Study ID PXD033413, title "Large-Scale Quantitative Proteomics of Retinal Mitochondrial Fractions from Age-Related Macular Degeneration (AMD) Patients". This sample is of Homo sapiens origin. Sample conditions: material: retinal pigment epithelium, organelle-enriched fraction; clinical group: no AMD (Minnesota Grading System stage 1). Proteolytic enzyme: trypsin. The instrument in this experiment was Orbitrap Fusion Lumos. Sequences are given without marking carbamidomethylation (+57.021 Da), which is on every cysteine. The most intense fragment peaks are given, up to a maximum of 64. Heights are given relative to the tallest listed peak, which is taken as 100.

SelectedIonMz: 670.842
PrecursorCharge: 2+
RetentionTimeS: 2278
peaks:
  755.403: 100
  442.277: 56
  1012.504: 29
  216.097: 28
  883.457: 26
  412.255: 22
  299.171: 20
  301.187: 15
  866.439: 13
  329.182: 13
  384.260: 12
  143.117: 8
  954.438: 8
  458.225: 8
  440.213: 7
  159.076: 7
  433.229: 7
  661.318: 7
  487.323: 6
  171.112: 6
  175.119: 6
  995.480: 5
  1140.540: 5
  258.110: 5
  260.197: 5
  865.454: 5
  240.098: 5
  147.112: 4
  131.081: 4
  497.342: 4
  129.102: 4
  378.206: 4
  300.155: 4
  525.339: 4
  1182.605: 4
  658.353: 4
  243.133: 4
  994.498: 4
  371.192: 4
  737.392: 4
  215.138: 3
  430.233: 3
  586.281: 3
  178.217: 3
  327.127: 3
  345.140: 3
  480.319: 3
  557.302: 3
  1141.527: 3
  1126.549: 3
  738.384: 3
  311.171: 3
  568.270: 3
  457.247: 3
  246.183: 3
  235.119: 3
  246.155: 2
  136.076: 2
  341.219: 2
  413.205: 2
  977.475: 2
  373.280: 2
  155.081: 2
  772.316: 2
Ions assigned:
- a2, 131.081
- GL-CO internal, 143.117
- b2, 159.076
- GL internal, 171.112
- y1, 175.119
- LE-CO internal, 215.138
- b3, 216.097
- EQ-H2O internal, 240.098
- LE internal, 243.133
- y2, 246.155
- EQ internal, 258.110
- GLE internal, 300.155
- a4, 301.187
- b4-H2O, 311.171
- b4, 329.182
- LEQ internal, 371.192
- y7++, 378.206
- TDPV internal, 413.205
- y8-H2O++, 433.229
- b5-H2O, 440.213
- y4, 442.277
- b5, 458.225
- y5, 557.302
- b6-H2O, 568.270
- b6, 586.281
- y6, 658.353
- y7-H2O, 737.392
- y7-NH3, 738.384
- y7, 755.403
- y8-H2O, 865.454
- y8-NH3, 866.439
- y8, 883.457
- y9-H2O, 994.498
- y9-NH3, 995.480
- y9, 1012.504
- y11, 1182.605
First choice: SAGLEQPTDPVAR (firm)
Modified residues: none | Formula: C56H93N17O21 | Protein's organism: Homo sapiens | Observed mass: 1339.669 Da | Order not shown by the fragments: S1-A2, P10-V11